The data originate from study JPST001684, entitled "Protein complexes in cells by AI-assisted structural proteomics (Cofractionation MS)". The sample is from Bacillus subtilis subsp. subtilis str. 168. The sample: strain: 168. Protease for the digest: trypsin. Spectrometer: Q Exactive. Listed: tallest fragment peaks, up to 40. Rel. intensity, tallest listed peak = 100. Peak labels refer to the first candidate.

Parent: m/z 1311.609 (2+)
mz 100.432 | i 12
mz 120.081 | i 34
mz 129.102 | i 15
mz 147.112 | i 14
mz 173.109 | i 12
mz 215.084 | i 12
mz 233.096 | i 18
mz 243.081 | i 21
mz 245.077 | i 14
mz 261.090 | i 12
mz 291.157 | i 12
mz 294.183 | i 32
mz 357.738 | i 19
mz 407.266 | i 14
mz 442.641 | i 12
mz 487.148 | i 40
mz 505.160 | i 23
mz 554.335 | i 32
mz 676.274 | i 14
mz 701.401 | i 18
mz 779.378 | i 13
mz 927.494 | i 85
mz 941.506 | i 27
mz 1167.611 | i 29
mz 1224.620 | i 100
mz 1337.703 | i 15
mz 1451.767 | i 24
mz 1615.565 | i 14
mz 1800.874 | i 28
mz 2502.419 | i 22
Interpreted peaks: 147.11: y1 +K, 294.18: y2 +F, 407.27: y3 +L, 554.34: y4 +F, 701.40: y5 +F, 927.49: y7 +PE, 1167.61: y9 +PE[Methyl], 1224.62: y10 +G, 1337.70: y11 +L, 1451.77: y12 +N, 1800.87: y15 +SDF, 261.09: b2 +EM, 505.16: b4 +ED, 129.10: y1-H2O, 243.08: b2-H2O, 487.15: b4-H2O, 233.10: a2, 245.08: internal ED, 120.08: F immonium
Suggested sequence: EMEDLGFSDFNLGPE[Methyl]PEFFLFK (moderate); EMEDLGFSDFNLGPEPE[Methyl]FFLFK (very low)
The doubt is over which residue is modified.
From protein: Glutamine synthetase (glnA, P12425)